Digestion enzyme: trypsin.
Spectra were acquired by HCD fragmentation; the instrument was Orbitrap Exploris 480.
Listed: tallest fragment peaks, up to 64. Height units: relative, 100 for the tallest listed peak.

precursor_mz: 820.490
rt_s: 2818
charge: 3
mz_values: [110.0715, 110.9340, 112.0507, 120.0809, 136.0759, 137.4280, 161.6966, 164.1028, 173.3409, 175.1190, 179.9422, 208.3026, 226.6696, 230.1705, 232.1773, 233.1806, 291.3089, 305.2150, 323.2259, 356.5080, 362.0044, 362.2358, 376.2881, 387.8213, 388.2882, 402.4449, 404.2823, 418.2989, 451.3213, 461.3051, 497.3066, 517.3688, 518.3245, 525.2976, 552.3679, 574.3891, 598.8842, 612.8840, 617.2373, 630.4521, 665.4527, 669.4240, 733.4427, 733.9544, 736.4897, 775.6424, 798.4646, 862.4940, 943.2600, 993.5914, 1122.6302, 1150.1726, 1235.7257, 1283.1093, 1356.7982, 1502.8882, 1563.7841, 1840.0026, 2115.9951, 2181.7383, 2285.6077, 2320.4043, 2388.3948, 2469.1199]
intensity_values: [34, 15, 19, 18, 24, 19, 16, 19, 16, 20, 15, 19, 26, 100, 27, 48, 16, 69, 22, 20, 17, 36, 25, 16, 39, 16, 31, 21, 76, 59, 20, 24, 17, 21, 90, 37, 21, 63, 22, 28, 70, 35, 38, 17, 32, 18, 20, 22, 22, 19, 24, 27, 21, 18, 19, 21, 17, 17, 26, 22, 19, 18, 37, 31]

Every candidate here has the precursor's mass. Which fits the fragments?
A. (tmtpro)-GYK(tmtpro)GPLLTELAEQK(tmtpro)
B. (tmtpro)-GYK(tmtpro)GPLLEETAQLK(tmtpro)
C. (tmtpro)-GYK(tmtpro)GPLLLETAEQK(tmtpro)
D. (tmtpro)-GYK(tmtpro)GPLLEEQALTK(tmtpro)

D

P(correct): 99%
Fragment ions:
- immonium Y, 136.0759
- intact tag, 305.2150
- b1, 362.2358
- y1, 451.3213
- y6++, 497.3066
- b2, 525.2976
- y2, 552.3679
- b6++, 612.8840
- y3, 665.4527
- b7++, 669.4240
- b8++, 733.9544
- y4, 736.4897
- b9++, 798.4646
- b10++, 862.4940
- y6, 993.5914
- y7, 1122.6302
- y8, 1235.7257
- y11, 1502.8882